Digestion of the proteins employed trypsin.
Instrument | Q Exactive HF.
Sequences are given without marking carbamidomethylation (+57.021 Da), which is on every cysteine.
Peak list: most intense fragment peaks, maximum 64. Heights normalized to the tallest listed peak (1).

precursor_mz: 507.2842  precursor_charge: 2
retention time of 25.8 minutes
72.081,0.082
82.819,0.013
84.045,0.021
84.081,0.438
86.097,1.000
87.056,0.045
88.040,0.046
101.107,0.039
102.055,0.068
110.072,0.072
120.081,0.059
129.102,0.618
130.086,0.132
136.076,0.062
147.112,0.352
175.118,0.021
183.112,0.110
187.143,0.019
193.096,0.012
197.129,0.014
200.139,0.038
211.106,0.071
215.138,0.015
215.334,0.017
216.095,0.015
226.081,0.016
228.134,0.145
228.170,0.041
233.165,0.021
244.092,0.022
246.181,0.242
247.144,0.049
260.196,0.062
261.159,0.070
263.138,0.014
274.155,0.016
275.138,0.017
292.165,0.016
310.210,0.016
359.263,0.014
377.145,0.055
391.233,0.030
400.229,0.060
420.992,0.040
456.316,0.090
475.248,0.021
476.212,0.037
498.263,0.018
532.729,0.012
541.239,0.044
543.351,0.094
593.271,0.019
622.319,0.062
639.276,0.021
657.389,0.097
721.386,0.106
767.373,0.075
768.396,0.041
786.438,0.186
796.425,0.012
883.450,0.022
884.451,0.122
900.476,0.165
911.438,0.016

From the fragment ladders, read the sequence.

The precursor appears at m/z 507.2842 with charge 2+; its neutral mass is 1012.554 Da.

In the y series, reading runs from the C-terminus and begins at water plus a proton (19.018):
y1 147.112: +128.094 = K
y2 260.196: +113.084 = L/I
y3 359.263: +99.067 = V
y4 456.316: +97.053 = P
y5 543.351: +87.035 = S
y6 657.389: +114.038 = N
y7 786.438: +129.049 = E
y8 900.476: +114.038 = N
Remainder from the last y ion to MH+: 113.09 = L/I

Record: peptide INENSPVIK, matched; mass 1012.555 Da, calculated. Telling L from I takes more than these masses.

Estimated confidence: secure
Fragment ions:
ion	m/z
imm. V	72.081
imm. E-H2O	84.045
imm. K-NH3	84.081
imm. L/I	86.097
imm. N	87.056
imm. K	101.107
imm. E	102.055
y1-H2O+	129.102
y1-NH3+	130.086
y1+	147.112
internal PV	197.129
a2+	200.139
b2-NH3+	211.106
internal NE-CO	216.095
internal NE-H2O	226.081
b2+	228.134
internal NE	244.092
y2+	260.196
internal PVI	310.210
y3+	359.263
y4+	456.316
y5+	543.351
y6+	657.389
y7+	786.438
y8-NH3+	883.450
y8+	900.476
Looks chimeric with: KYVFNDVK [z=2] - y2+ 246.181, b2+ 292.165, b3+ 391.233, y4+ 475.248, y5+ 622.319, y6+ 721.386, b6+ 767.373, y7+ 884.451